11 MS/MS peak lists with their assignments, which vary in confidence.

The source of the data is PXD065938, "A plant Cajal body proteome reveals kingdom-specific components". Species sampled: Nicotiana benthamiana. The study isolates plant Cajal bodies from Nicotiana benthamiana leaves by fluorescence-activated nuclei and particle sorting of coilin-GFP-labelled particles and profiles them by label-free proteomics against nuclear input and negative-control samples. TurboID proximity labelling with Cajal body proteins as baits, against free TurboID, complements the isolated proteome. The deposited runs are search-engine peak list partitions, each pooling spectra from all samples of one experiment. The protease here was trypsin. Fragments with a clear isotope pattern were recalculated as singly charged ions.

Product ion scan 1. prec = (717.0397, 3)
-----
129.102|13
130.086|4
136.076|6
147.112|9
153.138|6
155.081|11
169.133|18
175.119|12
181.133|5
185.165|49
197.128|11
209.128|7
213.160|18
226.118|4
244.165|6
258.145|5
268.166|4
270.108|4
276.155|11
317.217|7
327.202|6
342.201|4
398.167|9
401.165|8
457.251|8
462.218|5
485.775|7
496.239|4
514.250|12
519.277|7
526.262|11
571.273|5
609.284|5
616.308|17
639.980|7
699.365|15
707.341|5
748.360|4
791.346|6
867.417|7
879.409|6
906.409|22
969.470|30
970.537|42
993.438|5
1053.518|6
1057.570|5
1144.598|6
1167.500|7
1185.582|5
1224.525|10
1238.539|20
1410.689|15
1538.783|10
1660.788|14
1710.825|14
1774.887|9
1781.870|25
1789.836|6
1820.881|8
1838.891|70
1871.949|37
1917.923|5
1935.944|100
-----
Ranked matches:
1. KTASKAKPLSSGSPW(+15.99)YGPDR	long shot
Fragment matches:
mz,ion
175.119,y1
906.409,y7
993.438,y8
1224.525,y11
791.346,y6-H2O
136.076,Imm-Y

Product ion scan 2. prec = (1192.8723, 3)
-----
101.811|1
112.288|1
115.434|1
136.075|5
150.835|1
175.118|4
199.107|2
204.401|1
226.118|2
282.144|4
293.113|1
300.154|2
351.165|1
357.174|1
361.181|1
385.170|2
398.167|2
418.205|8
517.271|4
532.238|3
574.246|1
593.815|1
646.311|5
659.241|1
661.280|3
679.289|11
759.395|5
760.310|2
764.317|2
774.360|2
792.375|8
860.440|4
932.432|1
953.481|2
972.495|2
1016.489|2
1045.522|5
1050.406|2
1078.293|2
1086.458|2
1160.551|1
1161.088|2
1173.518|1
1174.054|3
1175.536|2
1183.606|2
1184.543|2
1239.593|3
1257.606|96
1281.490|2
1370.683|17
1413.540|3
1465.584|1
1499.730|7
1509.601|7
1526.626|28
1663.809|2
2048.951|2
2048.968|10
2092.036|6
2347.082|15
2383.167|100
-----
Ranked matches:
1. APDTPYDDSSYSNIPTTSYELPDGQTIEVGADR at M+2	near certain
Explained intensity: 58%
Fragment matches:
mz,ion
175.118,y1
361.181,y3
418.205,y4
517.271,y5
646.311,y6
759.395,y7
860.440,y8
1045.522,y10
1160.551,y11
1257.606,y12
1370.683,y13
1499.730,y14
2048.968,y19
385.170,b4
760.310,b7
1413.540,b13
1526.626,b14
1239.593,y12-H2O
1281.490,b12-H2O
1509.601,b14-NH3
357.174,a4
199.107,internal TP
282.144,internal PTT-H2O
293.113,internal YE
300.154,internal PTT
398.167,internal PDGQ
574.246,internal PDTPY
679.289,internal PTTSYE
136.075,Imm-Y

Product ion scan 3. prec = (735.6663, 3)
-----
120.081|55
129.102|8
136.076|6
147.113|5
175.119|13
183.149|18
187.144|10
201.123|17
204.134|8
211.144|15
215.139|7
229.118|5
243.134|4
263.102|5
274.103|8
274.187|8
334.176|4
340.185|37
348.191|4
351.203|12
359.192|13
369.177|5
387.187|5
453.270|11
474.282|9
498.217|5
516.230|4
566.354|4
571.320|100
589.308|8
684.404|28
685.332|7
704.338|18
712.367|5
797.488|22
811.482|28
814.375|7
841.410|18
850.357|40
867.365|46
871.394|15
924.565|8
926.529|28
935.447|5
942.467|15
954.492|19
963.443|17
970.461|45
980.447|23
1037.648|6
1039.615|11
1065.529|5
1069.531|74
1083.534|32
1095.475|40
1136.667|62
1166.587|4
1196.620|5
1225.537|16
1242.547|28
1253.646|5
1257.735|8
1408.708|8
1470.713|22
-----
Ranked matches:
1. FTKDENDLFDIM(+31.99)DDWLR	very likely
Explained intensity: 28% | Protein: Photosystem II D2 protein (psbD, Q3C1I4)
Fragment matches:
mz,ion
175.119,y1
474.282,y3
589.308,y4
704.338,y5
867.365,y6
980.447,y7
1095.475,y8
1242.547,y9
850.357,b7
963.443,b8
1225.537,b10
935.447,a8
120.081,Imm-F

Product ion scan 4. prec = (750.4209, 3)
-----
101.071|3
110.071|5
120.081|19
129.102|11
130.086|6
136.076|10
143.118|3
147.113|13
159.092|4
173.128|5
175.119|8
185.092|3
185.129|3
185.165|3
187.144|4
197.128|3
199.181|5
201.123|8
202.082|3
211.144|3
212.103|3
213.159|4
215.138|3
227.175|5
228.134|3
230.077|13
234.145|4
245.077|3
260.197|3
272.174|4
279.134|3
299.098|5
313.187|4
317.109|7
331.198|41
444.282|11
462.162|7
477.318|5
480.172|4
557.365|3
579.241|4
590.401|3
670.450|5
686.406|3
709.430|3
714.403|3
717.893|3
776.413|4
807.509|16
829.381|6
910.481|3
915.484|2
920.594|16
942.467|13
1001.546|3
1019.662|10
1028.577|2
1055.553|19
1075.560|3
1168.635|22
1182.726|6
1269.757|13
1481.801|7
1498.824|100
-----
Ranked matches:
1. NDSYVLHLILPSKVDPLVNL	very likely
Explained intensity: 24% | Termini: one end was not made by the enzyme
Fragment matches:
mz,ion
230.077,b2
317.109,b3
480.172,b4
579.241,b5
829.381,b7
942.467,b8
1055.553,b9
1168.635,b10
228.134,y2-H2O
299.098,b3-H2O
462.162,b4-H2O
202.082,a2
313.187,internal PSK
477.318,internal LHLI
110.071,Imm-H
136.076,Imm-Y

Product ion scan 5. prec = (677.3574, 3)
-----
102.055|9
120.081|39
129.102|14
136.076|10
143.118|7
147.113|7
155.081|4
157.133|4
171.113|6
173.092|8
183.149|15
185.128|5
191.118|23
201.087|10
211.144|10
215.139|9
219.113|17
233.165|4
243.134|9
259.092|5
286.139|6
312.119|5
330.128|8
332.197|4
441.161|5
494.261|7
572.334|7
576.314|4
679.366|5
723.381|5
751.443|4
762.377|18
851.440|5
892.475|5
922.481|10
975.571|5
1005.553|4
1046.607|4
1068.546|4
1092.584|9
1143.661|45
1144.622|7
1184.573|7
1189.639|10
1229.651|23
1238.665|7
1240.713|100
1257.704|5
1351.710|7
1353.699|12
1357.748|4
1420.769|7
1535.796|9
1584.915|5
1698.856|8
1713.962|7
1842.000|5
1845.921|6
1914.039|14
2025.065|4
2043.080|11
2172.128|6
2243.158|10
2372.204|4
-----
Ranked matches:
1. LAFYDYIGNNPAK(+14.02)GGLFR	long shot
Fragment matches:
mz,ion
1144.622,y11
1257.704,y12
1420.769,y13
1535.796,y14
1698.856,y15
1845.921,y16
185.128,b2
332.197,b3
157.133,a2
120.081,Imm-F
136.076,Imm-Y

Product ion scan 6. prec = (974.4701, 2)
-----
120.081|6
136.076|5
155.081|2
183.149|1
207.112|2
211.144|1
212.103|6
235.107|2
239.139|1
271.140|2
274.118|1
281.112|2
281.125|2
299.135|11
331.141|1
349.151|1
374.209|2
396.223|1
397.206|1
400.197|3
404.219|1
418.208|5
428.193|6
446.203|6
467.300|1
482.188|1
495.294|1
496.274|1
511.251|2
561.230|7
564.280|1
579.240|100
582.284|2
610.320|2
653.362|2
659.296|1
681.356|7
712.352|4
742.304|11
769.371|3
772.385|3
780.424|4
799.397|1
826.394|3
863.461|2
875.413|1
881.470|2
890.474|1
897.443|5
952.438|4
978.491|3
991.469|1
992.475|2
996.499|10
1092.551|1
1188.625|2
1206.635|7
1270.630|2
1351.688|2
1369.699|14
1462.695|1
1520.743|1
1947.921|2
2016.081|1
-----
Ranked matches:
1. VAGGPLGEVTDPLYPGGSFD	very likely
Explained intensity: 78% | Termini: one end was not made by the enzyme
Fragment matches:
mz,ion
281.112,y2
482.188,y5
579.240,y6
742.304,y7
952.438,y9
495.294,b6
681.356,b8
780.424,b9
881.470,b10
996.499,b11
1206.635,b13
1369.699,b14
561.230,y6-H2O
863.461,b10-H2O
978.491,b11-H2O
1188.625,b13-H2O
1351.688,b14-H2O
467.300,a6
653.362,a8
1947.921,precursor
155.081,internal GP
183.149,internal PL-CO
207.112,internal SF-CO
211.144,internal PL
212.103,internal GGP
235.107,internal SF
299.135,internal PGGS
349.151,internal GGSF
374.209,internal PLY
397.206,internal PLGE
446.203,internal PGGSF
496.274,internal PLGEV
120.081,Imm-F
136.076,Imm-Y

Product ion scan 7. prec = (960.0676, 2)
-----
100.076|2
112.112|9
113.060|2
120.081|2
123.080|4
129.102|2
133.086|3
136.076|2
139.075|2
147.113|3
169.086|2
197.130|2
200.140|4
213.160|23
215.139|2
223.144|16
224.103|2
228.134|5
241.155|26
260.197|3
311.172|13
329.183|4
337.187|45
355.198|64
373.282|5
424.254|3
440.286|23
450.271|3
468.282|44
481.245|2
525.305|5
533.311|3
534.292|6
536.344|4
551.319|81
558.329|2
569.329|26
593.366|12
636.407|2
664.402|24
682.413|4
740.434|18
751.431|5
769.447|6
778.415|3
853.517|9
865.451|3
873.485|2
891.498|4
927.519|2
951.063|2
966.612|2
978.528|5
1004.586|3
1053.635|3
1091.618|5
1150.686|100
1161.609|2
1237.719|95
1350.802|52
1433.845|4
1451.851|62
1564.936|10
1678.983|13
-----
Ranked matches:
1. (+26.02)-ITNLTLSPSIIFGYLLK	very likely
Explained intensity: 93%
Fragment matches:
mz,ion
147.113,y1
260.197,y2
373.282,y3
536.344,y4
593.366,y5
740.434,y6
853.517,y7
1053.635,y9
1150.686,y10
1237.719,y11
1350.802,y12
1451.851,y13
1564.936,y14
1678.983,y15
241.155,b2
355.198,b3
468.282,b4
569.329,b5
682.413,b6
769.447,b7
129.102,y1-H2O
1433.845,y13-H2O
223.144,b2-H2O
337.187,b3-H2O
450.271,b4-H2O
551.319,b5-H2O
664.402,b6-H2O
751.431,b7-H2O
112.112,a1
213.160,a2
440.286,a4
951.063,precursor-H2O^2
197.130,internal LT-H2O
200.140,internal NL-CO
215.139,internal LT
228.134,internal NL
311.172,internal TNL-H2O
329.183,internal TNL
481.245,internal IFGY
558.329,internal PSIIF
120.081,Imm-F
136.076,Imm-Y

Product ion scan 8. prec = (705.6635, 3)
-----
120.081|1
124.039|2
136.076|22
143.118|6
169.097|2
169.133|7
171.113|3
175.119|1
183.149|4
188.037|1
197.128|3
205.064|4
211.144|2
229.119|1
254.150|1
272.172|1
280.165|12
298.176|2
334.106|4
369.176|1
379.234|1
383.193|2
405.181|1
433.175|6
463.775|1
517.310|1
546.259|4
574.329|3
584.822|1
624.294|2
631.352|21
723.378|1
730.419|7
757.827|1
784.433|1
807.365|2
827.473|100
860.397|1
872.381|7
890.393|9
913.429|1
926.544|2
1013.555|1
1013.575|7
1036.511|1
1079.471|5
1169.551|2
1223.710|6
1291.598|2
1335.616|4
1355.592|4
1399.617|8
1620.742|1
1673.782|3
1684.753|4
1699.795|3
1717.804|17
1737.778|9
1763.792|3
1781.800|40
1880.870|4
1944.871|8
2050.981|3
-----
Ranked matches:
1. GIYPAVDPLDSTSTM(+15.99)LQPR with a calcium ion in place of two protons (+37.947 Da); the site is not settled	very likely
Fragment matches:
mz,ion
175.119,y1
272.172,y2
1036.511,y9
1399.617,y12
757.827,y13^2
807.365,y14^2
1684.753,y15
1781.800,y16
1944.871,y17
171.113,b2
1079.471,b10
784.433,y7-CH4SO
1335.616,y12-CH4SO
1717.804,y16-CH4SO
1763.792,y16-H2O
1880.870,y17-CH4SO
143.118,a2
383.193,internal PAVD
136.076,Imm-Y

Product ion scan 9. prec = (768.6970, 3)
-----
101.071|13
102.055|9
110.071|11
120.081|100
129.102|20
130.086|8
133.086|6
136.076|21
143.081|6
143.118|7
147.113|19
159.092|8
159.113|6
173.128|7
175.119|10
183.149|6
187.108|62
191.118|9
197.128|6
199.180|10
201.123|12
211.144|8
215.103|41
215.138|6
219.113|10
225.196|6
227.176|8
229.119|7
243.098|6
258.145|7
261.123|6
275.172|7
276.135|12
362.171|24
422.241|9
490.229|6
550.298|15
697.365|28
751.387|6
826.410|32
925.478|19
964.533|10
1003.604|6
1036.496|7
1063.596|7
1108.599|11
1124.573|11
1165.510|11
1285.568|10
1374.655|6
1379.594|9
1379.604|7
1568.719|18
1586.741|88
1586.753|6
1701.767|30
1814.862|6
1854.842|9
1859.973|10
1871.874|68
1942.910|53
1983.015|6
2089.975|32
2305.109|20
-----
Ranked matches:
1. DVFAGIDPDLDAQVEFGAFQK with a sodium ion in place of a proton (+21.982 Da) (unlocalised)	very likely
Protein: Photosystem II CP47 reaction center protein (psbB, Q3C1K3)
Fragment matches:
mz,ion
147.113,y1
275.172,y2
422.241,y3
550.298,y5
697.365,y6
826.410,y7
925.478,y8
1124.573,y10
1374.655,y12
1586.741,y14
1701.767,y15
1814.862,y16
1871.874,y17
1942.910,y18
2089.975,y19
215.103,b2
362.171,b3
490.229,b5
1379.604,b13
129.102,y1-H2O
130.086,y1-NH3
258.145,y2-NH3
1036.496,y9-NH3
1568.719,y14-H2O
1854.842,y17-NH3
187.108,a2
191.118,internal FA-CO
201.123,internal ID-CO
219.113,internal FA
229.119,internal ID
276.135,internal FQ
101.071,Imm-Q
102.055,Imm-E
120.081,Imm-F

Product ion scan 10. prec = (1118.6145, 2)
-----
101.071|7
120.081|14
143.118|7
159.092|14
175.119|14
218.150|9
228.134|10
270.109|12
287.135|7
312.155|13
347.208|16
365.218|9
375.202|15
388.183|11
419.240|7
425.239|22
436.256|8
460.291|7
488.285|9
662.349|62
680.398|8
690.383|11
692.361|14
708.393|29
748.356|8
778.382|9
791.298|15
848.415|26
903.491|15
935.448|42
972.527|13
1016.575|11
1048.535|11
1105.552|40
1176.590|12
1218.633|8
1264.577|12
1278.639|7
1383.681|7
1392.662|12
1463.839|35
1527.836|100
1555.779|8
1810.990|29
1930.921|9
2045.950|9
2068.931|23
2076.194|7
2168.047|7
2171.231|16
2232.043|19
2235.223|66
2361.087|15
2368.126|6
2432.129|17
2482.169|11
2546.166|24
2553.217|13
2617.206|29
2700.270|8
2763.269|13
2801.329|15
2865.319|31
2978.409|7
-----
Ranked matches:
1. LPVDPSVPIVM(+15.99)VGPGTGLAPFR at M+1	very likely
Explained intensity: 34%
Fragment matches:
mz,ion
175.119,y1
419.240,y3
972.527,y10
1218.633,y12
1527.836,y15
1810.990,y18
425.239,b4
708.393,b7
1463.839,y15-CH4SO
690.383,b7-H2O
680.398,a7
2235.223,precursor
312.155,internal PVD
120.081,Imm-F

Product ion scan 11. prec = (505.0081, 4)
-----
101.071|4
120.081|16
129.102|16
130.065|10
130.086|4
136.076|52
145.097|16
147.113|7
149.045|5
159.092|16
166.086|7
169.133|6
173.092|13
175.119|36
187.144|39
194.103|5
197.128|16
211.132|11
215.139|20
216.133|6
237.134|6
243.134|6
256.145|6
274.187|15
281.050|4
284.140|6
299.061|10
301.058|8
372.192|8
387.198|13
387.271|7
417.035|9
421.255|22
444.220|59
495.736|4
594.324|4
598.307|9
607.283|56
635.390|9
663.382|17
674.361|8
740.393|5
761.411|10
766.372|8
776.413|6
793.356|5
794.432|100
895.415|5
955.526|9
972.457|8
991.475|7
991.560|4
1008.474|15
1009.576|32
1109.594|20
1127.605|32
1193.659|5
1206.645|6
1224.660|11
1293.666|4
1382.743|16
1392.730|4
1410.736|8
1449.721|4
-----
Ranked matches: no reliable match